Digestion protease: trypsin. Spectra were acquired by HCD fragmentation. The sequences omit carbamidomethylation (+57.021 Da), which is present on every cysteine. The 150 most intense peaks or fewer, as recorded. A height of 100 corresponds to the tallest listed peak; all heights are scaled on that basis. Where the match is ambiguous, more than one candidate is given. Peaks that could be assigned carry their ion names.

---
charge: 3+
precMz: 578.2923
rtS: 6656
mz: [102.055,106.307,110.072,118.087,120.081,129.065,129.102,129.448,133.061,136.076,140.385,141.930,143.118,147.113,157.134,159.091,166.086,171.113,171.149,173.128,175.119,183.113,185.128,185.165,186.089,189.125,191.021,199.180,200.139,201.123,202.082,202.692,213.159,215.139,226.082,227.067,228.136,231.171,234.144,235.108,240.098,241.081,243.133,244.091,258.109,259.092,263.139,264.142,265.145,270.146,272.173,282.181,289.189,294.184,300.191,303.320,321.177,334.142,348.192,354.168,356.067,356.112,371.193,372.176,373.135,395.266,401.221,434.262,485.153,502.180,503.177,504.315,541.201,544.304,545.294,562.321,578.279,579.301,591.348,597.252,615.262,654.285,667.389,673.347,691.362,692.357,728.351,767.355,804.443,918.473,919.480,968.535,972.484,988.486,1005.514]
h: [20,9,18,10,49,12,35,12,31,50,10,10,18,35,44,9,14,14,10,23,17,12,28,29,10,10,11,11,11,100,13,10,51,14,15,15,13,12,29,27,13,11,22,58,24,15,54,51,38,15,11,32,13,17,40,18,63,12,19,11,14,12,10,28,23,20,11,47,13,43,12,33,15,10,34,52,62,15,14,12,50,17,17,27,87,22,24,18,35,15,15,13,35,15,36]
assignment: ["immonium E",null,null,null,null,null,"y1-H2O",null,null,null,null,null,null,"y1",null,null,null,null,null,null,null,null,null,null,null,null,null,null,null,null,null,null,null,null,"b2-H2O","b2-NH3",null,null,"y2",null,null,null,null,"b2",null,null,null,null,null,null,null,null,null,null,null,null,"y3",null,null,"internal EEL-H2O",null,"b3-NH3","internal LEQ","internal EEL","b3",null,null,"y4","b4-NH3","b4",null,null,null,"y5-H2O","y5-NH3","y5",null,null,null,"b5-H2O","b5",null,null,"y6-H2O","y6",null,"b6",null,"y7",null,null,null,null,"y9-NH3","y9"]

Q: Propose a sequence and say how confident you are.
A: DQEELLSNLEQISSK
Estimated confidence: near certain

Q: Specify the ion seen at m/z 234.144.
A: Identity of m/z 234.144: y2 - the last 2 residues (SK), charge 1+.

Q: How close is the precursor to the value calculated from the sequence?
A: The theoretical value, m/z 578.2915, yields a relative error of +1.4 ppm.

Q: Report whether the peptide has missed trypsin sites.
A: The peptide contains none.